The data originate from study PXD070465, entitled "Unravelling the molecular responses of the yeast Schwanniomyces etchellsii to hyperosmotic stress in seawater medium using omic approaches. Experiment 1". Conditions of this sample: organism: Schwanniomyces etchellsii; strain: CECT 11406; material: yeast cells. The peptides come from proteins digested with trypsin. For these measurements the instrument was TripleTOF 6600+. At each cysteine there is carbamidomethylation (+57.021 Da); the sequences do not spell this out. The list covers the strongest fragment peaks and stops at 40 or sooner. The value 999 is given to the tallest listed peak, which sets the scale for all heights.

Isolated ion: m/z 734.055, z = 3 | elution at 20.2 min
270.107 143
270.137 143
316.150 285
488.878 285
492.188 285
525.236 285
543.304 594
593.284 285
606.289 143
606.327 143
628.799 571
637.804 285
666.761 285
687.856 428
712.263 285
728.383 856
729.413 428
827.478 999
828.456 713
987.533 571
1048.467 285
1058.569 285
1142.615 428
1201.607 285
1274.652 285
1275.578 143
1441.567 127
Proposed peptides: {"LINM(ox)EKELASEVVGQPEAVK": "fairly confident"}
PTMs: oxidation on M4 | Chemical formula: C95H162N24O33S | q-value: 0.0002 | Observed mass: 2199.143 Da
Fragment matches: y5 = 543.304; y7 = 728.383; y8 = 827.478; y11 = 1142.615; b8 = 987.533; b9 = 1058.569; b11 = 1274.652